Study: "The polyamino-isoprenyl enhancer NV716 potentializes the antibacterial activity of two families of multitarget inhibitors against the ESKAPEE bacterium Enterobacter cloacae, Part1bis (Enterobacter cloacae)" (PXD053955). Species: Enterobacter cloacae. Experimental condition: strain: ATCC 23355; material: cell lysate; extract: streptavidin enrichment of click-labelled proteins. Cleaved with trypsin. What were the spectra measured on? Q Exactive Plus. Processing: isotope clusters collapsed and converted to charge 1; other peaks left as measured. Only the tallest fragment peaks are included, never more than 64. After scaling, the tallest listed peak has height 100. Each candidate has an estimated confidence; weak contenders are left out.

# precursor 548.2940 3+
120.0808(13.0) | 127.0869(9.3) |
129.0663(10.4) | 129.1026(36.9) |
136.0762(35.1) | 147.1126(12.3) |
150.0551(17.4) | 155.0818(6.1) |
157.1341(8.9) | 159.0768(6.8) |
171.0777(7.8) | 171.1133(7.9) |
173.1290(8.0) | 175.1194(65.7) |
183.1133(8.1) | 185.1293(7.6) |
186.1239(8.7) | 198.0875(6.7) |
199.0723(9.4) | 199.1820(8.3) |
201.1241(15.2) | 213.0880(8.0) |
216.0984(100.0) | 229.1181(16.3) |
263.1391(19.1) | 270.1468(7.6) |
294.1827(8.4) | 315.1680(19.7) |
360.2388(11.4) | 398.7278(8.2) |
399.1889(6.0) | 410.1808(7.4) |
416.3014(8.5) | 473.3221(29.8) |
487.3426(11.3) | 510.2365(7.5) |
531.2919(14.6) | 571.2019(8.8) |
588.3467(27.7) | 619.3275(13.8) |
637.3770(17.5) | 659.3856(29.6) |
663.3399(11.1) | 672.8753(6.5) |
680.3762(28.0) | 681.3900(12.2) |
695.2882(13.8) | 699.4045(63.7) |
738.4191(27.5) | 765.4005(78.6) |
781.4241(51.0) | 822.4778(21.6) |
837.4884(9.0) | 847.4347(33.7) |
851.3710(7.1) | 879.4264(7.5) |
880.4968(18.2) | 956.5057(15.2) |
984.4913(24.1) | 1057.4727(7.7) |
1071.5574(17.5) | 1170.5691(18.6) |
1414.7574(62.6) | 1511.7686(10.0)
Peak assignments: y1 = 175.1194 | y3 = 360.2388 | y4 = 473.3221 | y5 = 588.3467 | y6 = 659.3856 | y7++ = 398.7278 | y12 = 1414.7574 | y13++ = 765.4005 | b2 = 229.1181 | b5 = 619.3275 | b7 = 847.4347 | b8 = 984.4913 | b10 = 1170.5691 | y13-H2O = 1511.7686 | a2 = 201.1241 | a8 = 956.5057 | Imm-Y = 136.0762
Putative IDs:
1) LDAYRVEHADIGKR: confident, 99%
Mods: none | Precursor error: +0.9 ppm | Matched intensity: 40% | Residues the ladder does not order: A3-R5, V6-E7, G12-K13